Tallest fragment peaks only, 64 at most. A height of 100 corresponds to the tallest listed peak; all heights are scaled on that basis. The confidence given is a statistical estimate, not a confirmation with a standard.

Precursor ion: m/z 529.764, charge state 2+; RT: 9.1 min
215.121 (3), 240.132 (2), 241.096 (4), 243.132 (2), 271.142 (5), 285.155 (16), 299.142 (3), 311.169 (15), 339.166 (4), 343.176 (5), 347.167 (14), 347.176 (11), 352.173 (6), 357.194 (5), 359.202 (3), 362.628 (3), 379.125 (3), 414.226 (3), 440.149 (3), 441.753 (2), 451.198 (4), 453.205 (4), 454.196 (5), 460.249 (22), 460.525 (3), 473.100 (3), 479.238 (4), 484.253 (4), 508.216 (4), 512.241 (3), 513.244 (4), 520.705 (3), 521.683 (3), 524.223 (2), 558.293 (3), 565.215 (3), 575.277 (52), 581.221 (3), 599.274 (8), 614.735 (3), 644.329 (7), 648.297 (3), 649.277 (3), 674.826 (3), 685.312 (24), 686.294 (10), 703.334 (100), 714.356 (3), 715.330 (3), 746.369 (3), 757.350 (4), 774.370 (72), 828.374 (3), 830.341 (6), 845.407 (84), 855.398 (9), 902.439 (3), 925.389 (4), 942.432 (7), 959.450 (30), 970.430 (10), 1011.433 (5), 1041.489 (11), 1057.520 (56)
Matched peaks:
| m/z | ion |
|---|---|
| 347.167 | y3 |
| 460.249 | y4 |
| 575.277 | y5 |
| 703.334 | y6 |
| 352.173 | y6++ |
| 774.370 | y7 |
| 845.407 | y8 |
| 959.450 | y9 |
| 285.155 | b3 |
| 484.253 | b5 |
| 599.274 | b6 |
| 757.350 | y7-NH3 |
| 828.374 | y8-NH3 |
| 942.432 | y9-NH3 |
| 339.166 | b4-NH3 |
Call: VNAAQDLGDR
Est. probability: 0.99
PTMs: none; Calculated mass: 1057.5152 Da; Share of listed intensity explained: 60%; Bond coverage: 7 of 9; Observed mass: 1057.513 Da

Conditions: The sample derives from Akkermansia muciniphila ATCC BAA-835. Protease: trypsin. Instrument used: timsTOF Pro.